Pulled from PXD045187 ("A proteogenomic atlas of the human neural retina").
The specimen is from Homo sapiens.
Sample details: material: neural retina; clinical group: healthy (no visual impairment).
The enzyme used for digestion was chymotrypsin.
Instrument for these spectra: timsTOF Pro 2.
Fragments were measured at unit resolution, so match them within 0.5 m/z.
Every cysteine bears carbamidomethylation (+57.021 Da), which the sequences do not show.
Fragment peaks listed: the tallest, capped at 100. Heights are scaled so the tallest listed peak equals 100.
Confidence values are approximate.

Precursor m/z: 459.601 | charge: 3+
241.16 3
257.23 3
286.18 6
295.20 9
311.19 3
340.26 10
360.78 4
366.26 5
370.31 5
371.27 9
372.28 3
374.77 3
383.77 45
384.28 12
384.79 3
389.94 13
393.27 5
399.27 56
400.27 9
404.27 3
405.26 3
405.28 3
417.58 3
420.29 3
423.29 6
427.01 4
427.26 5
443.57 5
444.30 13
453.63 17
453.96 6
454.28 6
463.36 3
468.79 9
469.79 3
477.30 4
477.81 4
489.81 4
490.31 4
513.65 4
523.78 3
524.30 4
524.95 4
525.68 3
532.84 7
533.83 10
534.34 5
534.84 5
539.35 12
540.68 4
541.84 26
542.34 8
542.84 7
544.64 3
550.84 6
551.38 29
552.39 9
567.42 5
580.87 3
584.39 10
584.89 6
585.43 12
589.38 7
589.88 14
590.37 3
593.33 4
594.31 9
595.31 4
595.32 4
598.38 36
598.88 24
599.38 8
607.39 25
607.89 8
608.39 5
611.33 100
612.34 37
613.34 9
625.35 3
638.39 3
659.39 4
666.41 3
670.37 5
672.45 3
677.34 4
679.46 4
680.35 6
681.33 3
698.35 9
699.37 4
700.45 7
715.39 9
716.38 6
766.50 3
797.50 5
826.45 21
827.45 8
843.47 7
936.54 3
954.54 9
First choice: RELPDSKKKIY [confident]
Mods: none
Monoisotopic mass: 1375.7823 Da
Explained intensity: 52%
Cleavages seen: 8 of 10
Protein: Transcription factor A, mitochondrial (TFAM, Q00059)
Position in protein: 89-99
Measured neutral mass: 1375.781 Da
Order not shown by the fragments: R1-E2, P4-D5
Ion assignments:
295.20: y2
423.29: y3
551.38: y4
679.46: y5
340.26: y5^2
766.50: y6
383.77: y6^2
489.81: y8^2
286.18: b2
399.27: b3
611.33: b5
698.35: b6
826.45: b7
954.54: b8
541.84: b9^2
598.38: b10^2
594.31: b5-NH3
468.79: b8-H2O^2
371.27: a3
453.63: p-H2O^3
400.27: b3 isotope
552.39: y4 isotope
595.31: b5-NH3 isotope
612.34: b5 isotope
699.37: b6 isotope
827.45: b7 isotope